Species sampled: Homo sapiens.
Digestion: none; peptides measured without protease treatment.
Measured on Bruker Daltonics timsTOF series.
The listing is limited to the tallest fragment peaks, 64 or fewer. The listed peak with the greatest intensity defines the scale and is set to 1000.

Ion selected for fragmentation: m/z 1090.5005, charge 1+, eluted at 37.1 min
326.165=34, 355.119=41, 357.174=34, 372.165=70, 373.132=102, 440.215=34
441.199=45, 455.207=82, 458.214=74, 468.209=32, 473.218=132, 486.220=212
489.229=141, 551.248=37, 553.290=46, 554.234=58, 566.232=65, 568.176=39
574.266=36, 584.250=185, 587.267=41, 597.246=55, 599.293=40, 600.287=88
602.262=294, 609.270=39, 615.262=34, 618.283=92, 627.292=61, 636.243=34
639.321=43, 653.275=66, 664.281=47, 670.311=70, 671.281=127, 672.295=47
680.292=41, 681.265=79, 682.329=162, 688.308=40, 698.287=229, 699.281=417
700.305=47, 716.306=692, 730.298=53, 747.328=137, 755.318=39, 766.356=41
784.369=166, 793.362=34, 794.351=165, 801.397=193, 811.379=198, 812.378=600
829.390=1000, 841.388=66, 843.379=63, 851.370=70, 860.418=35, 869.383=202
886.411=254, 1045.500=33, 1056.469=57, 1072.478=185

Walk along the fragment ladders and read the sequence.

The precursor at m/z 1090.5005, charge 1+, has a neutral mass of 1089.493 Da.

y ladder (C-terminus first), start = water + proton (19.018):
y(n) 618.283: +599.265 = unidentified residues
y(n) 747.328: +129.045 = E
y(n) 860.418: +113.090 = L/I
Gap between the last y ion and the whole peptide (MH+): 230.08 = tentatively E + T, order unknown

b ions, from the N-terminus, starting at a proton (1.007):
b(n) 473.218: +472.211 = unidentified residues
b(n) 602.262: +129.044 = E
b(n) 716.306: +114.044 = N
b(n) 829.390: +113.084 = L/I
b(n) 886.411: +57.021 = G
Remainder from the last b ion to MH+ minus water: 186.08 = W

What the steps support is <gap 230.08>LEENLGW; they leave the rest open. L stands for leucine or isoleucine, which have the same mass.

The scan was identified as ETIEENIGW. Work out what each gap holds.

- ET: calculated 230.090, observed 230.08
The whole peptide comes to 1089.498 Da, against 1089.493 measured.

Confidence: 99%
Fragment assignments: 829.390 = b7, 716.306 = b6, 812.378 = b7-NH3, 699.281 = b6-NH3, 602.262 = b5, 886.411 = b8, 698.287 = b6-H2O, 486.220 = int. IEEN, 869.383 = b8-NH3, 811.379 = b7-H2O, 801.397 = a7, 1072.478 = prec-H2O, 584.250 = b5-H2O, 747.328 = y6, 473.218 = b4, 373.132 = int. EEN, 618.283 = y5, 455.207 = b4-H2O, 843.379 = y7-NH3, 730.298 = y6-NH3, 355.119 = int. EEN-H2O, 688.308 = a6, 574.266 = a5, 860.418 = y7, 357.174 = int. ENI